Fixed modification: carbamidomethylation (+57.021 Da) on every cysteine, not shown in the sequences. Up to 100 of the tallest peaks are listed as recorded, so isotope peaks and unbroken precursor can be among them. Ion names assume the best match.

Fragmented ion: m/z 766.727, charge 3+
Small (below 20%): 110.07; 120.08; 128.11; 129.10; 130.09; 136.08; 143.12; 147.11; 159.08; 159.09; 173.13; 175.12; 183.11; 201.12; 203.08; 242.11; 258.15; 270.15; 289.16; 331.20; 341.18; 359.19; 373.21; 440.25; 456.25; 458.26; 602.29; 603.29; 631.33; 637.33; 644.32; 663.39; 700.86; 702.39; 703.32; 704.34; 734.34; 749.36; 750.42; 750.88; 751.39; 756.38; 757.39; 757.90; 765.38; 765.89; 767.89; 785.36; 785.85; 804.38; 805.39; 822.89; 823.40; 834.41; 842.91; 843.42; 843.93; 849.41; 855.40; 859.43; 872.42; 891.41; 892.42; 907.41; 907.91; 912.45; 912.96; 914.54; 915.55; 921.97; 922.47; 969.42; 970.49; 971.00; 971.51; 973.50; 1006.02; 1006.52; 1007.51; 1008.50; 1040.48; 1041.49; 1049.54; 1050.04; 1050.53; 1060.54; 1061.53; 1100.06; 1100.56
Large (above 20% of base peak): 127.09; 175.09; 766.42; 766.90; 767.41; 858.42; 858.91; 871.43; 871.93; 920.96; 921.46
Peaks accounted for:
147.11	y1 +K
663.39	y6
750.42	y7 +S
1007.51	y9 +EQ
750.88	y13^2
842.91	y15^2 +PS
871.43	y16^2 +G
920.96	y17^2 +V
970.49	y18^2 +V
1006.02	y19^2 +A
1049.54	y20^2 +S
1100.06	y21^2 +T
201.12	b2 +VT
359.19	b4 +SA
458.26	b5 +V
129.10	y1-18
130.09	y1-17
834.41	y15-17^2
912.45	y17-17^2
183.11	b2-18
270.15	b3-18
341.18	b4-18
440.25	b5-18
637.33	b13-18^2
173.13	a2
331.20	a4
242.11	int. GPS
258.15	int. SAV
110.07	imm. H
120.08	imm. F
751.39	y13^2 isotope
843.42	y15^2 isotope
843.93	y15^2 2nd isotope
871.93	y16^2 isotope
872.42	y16^2 2nd isotope
921.46	y17^2 isotope
921.97	y17^2 2nd isotope
922.47	y17^2 3rd isotope
971.00	y18^2 isotope
971.51	y18^2 2nd isotope
1006.52	y19^2 isotope
1050.04	y20^2 isotope
1050.53	y20^2 2nd isotope
1100.56	y21^2 isotope
Interpretation: VTSAVVGPSHEVQEQSSGPFKK - high
Modifications: none | Elemental formula: C100H160N28O34 | Theoretical neutral mass: 2297.1652 Da | Explained intensity: 40% | Bonds covered: 12 of 21 | Protein: Glutamine and serine-rich protein 1 (QSER1, Q2KHR3) | Residues: 958-979 | Species: Homo sapiens | Observed mass: 2297.159 Da | Residues the ladder does not order: P8-S9, H10-Q13, E14-Q15, S17-K21

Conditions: In terms of species, the sample is from Homo sapiens. The sample: material: cell line; strain: PEO1. The proteins underwent trypsin digestion. Fragmentation was carried out by HCD.